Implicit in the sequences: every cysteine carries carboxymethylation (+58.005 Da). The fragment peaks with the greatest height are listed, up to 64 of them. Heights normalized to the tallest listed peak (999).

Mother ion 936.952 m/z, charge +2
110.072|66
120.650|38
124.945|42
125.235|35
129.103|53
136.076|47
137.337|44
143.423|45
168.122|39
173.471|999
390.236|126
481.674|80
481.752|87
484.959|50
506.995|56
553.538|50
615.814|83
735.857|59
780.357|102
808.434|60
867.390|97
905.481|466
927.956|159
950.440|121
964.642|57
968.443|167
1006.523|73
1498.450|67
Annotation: 110.072 is imm. H | 129.103 is y1-H2O | 136.076 is imm. Y | 390.236 is y4 | 615.814 is y12++ | 780.357 is b7 | 808.434 is y8 | 867.390 is b8 | 905.481 is y9 | 927.956 is precursor-H2O++ | 950.440 is b9-H2O | 968.443 is b9 | 1006.523 is y10
Peptide candidates:
1. [+27.9949]-LSLEGDHSTPPSAYGSVK | 0.25
2. LS[+27.9949]LEGDHSTPPSAYGSVK | 0.05
Observed mass: 1871.889 Da

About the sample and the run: Species sampled: Homo sapiens. The sample: material: immortalized podocytes, streptavidin pulldown; treatment: BioID bait Rac1; genotype: wild type. Protease used: trypsin. The mass spectrometer was Orbitrap Fusion.